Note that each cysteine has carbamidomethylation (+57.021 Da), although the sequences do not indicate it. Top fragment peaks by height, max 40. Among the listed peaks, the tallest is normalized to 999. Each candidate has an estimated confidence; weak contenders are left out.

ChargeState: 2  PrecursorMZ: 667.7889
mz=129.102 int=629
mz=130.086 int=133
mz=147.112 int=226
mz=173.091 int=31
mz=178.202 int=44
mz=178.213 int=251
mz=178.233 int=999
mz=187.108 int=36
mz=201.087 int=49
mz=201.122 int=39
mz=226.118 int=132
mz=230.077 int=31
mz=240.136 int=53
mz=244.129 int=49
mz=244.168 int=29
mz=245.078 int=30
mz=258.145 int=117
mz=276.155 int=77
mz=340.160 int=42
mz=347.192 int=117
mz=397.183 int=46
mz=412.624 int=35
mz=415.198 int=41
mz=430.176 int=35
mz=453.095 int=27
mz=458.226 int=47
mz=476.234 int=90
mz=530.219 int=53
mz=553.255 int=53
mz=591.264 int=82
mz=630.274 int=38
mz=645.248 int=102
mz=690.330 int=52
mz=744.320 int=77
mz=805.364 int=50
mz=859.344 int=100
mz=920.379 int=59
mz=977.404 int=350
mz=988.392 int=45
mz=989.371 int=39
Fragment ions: [(147.112, "y1 +K"), (276.155, "y2 +E"), (347.192, "y3 +A"), (476.234, "y4 +E"), (591.264, "y5 +D"), (690.330, "y6 +V"), (805.364, "y7 +D"), (920.379, "y8 +D"), (977.404, "y9 +G"), (553.255, "y10++ +K"), (230.077, "b3 +GGD"), (415.198, "b5 +KG"), (530.219, "b6 +D"), (645.248, "b7 +D"), (744.320, "b8 +V"), (859.344, "b9 +D"), (430.176, "b9++"), (988.392, "b10 +E"), (129.102, "y1-H2O"), (130.086, "y1-NH3"), (258.145, "y2-H2O"), (458.226, "y4-H2O"), (630.274, "y12-H2O++"), (340.160, "b4-H2O"), (397.183, "b5-H2O"), (173.091, "internal EA-CO"), (201.087, "internal EA"), (244.129, "internal DK"), (245.078, "internal DE")]
Sequences that fit:
- GGDKGDDVDEAEK (99%)
Mods: none
Molecular formula: C52H83N15O26
Calculated monoisotopic mass: 1333.5634 Da
Measured neutral mass: 1333.563 Da
Termini: one end was not made by the enzyme

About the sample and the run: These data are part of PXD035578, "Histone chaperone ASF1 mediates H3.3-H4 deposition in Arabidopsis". Sample: Arabidopsis thaliana. Recorded for this sample: strain: Col-0; method: IP-MS, 140 min gradient, Orbitrap. For digestion, trypsin was used. Fragmentation was done with HCD.